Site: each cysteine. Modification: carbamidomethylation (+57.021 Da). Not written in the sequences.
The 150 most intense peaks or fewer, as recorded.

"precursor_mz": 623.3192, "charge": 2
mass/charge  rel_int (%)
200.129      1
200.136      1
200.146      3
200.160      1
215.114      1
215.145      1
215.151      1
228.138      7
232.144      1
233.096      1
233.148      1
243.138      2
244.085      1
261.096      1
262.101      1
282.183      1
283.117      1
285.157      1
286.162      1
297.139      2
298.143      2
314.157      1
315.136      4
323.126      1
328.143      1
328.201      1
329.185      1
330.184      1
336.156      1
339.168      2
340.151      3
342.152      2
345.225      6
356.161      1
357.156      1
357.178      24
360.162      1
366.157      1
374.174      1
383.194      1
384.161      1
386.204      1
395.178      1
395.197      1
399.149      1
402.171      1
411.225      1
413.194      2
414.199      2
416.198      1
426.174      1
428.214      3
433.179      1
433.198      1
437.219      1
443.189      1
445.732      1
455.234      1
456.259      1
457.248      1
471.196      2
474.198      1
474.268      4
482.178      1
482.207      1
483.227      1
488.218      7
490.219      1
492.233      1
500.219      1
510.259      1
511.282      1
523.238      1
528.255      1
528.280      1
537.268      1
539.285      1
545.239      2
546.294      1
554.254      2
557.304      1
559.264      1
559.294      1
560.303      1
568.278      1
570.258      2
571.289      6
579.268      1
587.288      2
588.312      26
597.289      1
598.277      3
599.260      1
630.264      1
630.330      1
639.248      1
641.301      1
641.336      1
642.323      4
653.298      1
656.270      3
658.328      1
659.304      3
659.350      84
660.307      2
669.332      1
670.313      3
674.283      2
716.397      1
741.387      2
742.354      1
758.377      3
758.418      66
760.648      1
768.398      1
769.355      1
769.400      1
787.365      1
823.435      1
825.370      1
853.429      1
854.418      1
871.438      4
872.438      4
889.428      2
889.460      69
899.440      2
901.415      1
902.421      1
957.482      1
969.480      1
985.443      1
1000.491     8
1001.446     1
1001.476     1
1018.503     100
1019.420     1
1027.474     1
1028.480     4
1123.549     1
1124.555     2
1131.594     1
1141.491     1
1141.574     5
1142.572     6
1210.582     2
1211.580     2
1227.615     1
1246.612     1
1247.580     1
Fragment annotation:
- y_2, 232.144
- y_3, 345.225
- y_4, 474.268
- y_5, 588.312
- y_6, 659.350
- y_7, 758.418
- y_8, 889.460
- y_9, 1018.503
- y_10, 1131.594
- b_2, 228.138
- b_3, 357.178
- b_4, 488.218
- b_5, 587.288
- b_6, 658.328
- b_8, 901.415
- y_2-NH3, 215.114
- y_3-NH3, 328.201
- y_4-H2O, 456.259
- y_4-NH3, 457.248
- y_5-NH3, 571.289
- y_6-H2O, 641.336
- y_6-NH3, 642.323
- y_7-NH3, 741.387
- y_8-H2O, 871.438
- y_9-H2O, 1000.491
- y_9-NH3, 1001.476
- b_3-H2O, 339.168
- b_3-NH3, 340.151
- b_4-NH3, 471.196
- b_5-NH3, 570.258
- b_6-NH3, 641.301
- a_3, 329.185
- a_5, 559.294
- a_6, 630.330
- internal VAN, 285.157
- internal EMV-H2O, 342.152
- internal EMV, 360.162
- internal IEM, 374.174
- internal VANE, 414.199
- internal MVAN, 416.198
- internal ANEI, 428.214
- y_8-H2O isotope, 872.438
- b_8 isotope, 902.421
Top hit: NIEMVANEIGR, confident, 99%
Modified residues: none
Elemental formula: C51H88N16O18S
Cleavage: one end was not made by the enzyme
Order not shown by the fragments: G10-R11

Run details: Digestion of the proteins employed trypsin. What were the spectra measured on? timsTOF Pro.